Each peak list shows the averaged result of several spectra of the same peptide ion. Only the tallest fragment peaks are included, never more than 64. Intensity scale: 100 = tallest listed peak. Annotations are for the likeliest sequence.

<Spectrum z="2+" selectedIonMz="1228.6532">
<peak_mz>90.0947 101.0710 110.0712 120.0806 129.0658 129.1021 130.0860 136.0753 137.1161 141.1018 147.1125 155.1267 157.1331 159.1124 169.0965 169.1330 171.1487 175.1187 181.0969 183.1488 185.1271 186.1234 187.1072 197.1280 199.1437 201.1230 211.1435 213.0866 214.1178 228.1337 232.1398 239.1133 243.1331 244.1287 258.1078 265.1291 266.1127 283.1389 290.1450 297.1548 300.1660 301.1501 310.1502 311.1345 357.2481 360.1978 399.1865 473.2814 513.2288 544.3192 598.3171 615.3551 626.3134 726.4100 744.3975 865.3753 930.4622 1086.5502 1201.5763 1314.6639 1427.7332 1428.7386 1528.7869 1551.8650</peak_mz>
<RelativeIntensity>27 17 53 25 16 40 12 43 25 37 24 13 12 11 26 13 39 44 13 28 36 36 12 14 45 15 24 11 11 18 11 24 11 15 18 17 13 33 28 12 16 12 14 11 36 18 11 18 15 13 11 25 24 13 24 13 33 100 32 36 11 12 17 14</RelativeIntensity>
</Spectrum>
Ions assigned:
175.1187  y(1) +R
232.1398  y(2) +G
360.1978  y(3) +Q
473.2814  y(4) +I
544.3192  y(5) +A
615.3551  y(6) +A
744.3975  y(7) +E
930.4622  y(9) +GE
1086.5502  y(11) +GV
1201.5763  y(12) +D
1314.6639  y(13) +I
1528.7869  y(15) +TI
199.1437  b(2) +VV
726.4100  b(6)
171.1487  a(2)
214.1178  int(GVG)
101.0710  Imm-Q
Possible sequences:
1. VVINK(+57.02)DTTTIIDGVGEEAAIQGR [strong]
2. VVINKD(+57.02)TTTIIDGVGEEAAIQGR [very weak]
The site of the modification is ambiguous.
Mods: carbamidomethylation on K5
Calculated mass: 2455.2918 Da
Cleavages seen: 14 of 22
From protein: Chaperonin GroEL (groEL, P0A6F5)

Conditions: Sample origin: Escherichia coli. Peptide fragmentation: HCD.